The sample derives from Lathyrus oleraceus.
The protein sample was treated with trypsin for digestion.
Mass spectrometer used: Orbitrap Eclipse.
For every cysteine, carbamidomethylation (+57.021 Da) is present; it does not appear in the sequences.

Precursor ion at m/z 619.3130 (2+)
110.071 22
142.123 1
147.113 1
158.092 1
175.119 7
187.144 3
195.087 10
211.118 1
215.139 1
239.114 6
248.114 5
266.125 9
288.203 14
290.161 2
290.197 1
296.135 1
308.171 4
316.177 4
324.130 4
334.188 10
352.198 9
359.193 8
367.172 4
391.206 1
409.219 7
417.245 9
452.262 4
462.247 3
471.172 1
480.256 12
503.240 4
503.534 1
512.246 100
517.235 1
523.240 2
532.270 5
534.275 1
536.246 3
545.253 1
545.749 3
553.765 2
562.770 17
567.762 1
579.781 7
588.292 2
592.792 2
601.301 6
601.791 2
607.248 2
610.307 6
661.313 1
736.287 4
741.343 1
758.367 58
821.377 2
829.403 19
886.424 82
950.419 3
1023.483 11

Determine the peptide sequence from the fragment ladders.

At charge 2+, a precursor m/z of 619.3130 gives a neutral mass of 1236.611 Da.

y-ion ladder, read starting at the C-terminus, from H2O plus a proton (19.018):
y1 175.119: +156.101 = R
y2 288.203: +113.084 = L/I
y3 417.245: +129.042 = E
y4 532.270: +115.025 = D
y5 661.313: +129.043 = E
y6 758.367: +97.054 = P
y7 829.403: +71.036 = A
y8 886.424: +57.021 = G
y9 1023.483: +137.059 = H
Delta (MH+ - last y): 214.14 = possibly L/I + T (order not shown)

b ladder from the N-terminus, baseline proton = 1.007:
b2 215.139: +214.132 = possibly L/I + T (order not shown)
b3 352.198: +137.059 = H
b4 409.219: +57.021 = G
b5 480.256: +71.037 = A
b 821.377: +341.121 = an unassigned stretch
b 950.419: +129.042 = E
How far from the last b ion to MH+ minus water? 269.19 = possibly L/I + R (order not shown)

Combined: (214.132 Da)HGAPEDELR. These steps give only the mass of each gap. L is written for L/I.

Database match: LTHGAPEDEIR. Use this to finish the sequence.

- LT: calculated 214.132, observed 214.132
The whole peptide comes to 1236.610 Da, against 1236.611 measured.

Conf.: 99%
Fragment matches: 110.07 (imm. H) | 158.09 (y1-NH3) | 175.12 (y1) | 187.14 (a2) | 195.09 (HG internal) | 211.12 (TH-CO internal) | 215.14 (b2) | 239.11 (TH internal) | 266.13 (HGA internal) | 288.20 (y2) | 296.14 (THG internal) | 334.19 (b3-H2O) | 352.20 (b3) | 367.17 (THGA internal) | 391.21 (b4-H2O) | 409.22 (b4) | 417.25 (y3) | 452.26 (a5) | 462.25 (b5-H2O) | 471.17 (PEDE internal) | 480.26 (b5) | 503.24 (y9-H2O++) | 512.25 (y9++) | 532.27 (y4) | 553.77 (y10-H2O++) | 562.77 (y10++) | 610.31 (p-H2O++) | 661.31 (y5) | 741.34 (y6-NH3) | 758.37 (y6) | 821.38 (b8) | 829.40 (y7) | 886.42 (y8) | 950.42 (b9) | 1023.48 (y9)